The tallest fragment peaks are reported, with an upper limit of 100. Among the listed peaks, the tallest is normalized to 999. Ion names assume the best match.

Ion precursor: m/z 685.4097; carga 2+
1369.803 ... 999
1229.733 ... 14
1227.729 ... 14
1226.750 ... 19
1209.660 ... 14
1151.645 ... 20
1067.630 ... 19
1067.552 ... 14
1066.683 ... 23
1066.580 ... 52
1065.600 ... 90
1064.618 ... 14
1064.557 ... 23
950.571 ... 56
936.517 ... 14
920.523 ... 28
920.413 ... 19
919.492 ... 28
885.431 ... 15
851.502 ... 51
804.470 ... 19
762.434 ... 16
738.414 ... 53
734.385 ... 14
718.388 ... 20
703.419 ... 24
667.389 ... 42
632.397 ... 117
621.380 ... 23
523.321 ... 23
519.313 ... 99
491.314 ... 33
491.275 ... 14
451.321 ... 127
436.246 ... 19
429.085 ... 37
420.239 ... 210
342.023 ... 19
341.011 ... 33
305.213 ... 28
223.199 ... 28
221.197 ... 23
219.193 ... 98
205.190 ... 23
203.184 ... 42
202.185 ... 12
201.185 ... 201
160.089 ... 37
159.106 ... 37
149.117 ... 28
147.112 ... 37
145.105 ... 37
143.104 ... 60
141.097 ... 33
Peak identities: y1+ +K(itraq8) = 451.321, y3+ +TD = 667.389, y4+ +A = 738.414, y5+ +I = 851.502, y6+ +V = 950.571, b1+ +(itraq8)-D = 420.239, b2+ +V = 519.313, b3+ +I = 632.397, b4+ +A = 703.419, b5+ +T = 804.470, b6+ +D = 919.492, a2+ = 491.314, p+ = 1369.803, intact tag = 305.213
Best candidate: (itraq8)-DVIATDK(itraq8) (0.99)
Mods: an iTRAQ 8-plex tag on the N-terminus and an iTRAQ 8-plex tag on K7 | Chemical formula: C46[13C]14H104N14[15N]2O19 | Precursor error: -1.9 ppm | Intensity explained: 59% | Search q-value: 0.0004 | From protein: Malate dehydrogenase, cytoplasmic (MDH1, P40925) | Residues: 67-73 | Species: Homo sapiens | Order taken from the database: none

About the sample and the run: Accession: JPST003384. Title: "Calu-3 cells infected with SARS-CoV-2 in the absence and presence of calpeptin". Organism: Homo sapiens. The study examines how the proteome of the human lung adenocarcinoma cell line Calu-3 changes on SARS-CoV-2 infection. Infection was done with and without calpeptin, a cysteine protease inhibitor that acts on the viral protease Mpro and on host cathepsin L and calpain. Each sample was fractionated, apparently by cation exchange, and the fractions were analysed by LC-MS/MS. Recorded for this sample: strain: Calu-3; material: cells. Peptides were generated by digestion with trypsin. These spectra were measured on TripleTOF 5600.